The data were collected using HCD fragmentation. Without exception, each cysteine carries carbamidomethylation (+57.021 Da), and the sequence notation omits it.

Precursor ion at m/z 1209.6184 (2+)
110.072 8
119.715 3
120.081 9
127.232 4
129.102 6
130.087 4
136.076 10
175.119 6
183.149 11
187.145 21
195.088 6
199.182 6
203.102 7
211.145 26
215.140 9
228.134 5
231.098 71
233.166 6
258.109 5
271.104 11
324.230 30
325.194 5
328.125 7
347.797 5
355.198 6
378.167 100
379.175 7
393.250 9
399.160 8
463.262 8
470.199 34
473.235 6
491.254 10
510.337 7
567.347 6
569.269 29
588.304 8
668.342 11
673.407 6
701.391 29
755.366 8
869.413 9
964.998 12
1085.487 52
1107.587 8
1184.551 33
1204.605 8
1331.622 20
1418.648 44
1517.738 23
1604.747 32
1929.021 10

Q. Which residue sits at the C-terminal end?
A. Aspartate, D.

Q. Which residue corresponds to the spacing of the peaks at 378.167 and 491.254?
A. Spacing 113.087 -> leucine or isoleucine (L/I), residue mass 113.084.

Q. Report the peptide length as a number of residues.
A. Peptide length = 23 residues.

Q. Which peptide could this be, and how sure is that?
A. TEFLPLLSVSFVSENSVVAAGHD (confidence 0.99)

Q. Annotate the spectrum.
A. 110.072 -> Imm-H, 120.081 -> Imm-F, 183.149 -> internal LP-CO, 195.088 -> internal GH, 203.102 -> a2, 211.145 -> internal LP, 231.098 -> b2, 271.104 -> y2, 324.230 -> internal LPL, 328.125 -> y3, 378.167 -> b3, 399.160 -> y4, 470.199 -> y5, 473.235 -> b4-H2O, 491.254 -> b4, 569.269 -> y6, 588.304 -> b5, 668.342 -> y7, 701.391 -> b6, 755.366 -> y8, 869.413 -> y9, 1085.487 -> y11, 1184.551 -> y12, 1331.622 -> y13, 1418.648 -> y14, 1517.738 -> y15, 1604.747 -> y16

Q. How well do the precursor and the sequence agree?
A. Calculated m/z: 1209.6130; error: +4.5 ppm.

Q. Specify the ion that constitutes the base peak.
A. The annotation at m/z 378.167 is b3, which stands for the first 3 residues (TEF), charge 1+.

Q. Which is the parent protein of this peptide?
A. Actin-related protein 2/3 complex subunit 1A (ARPC1A, Q92747), residues 244 to 266.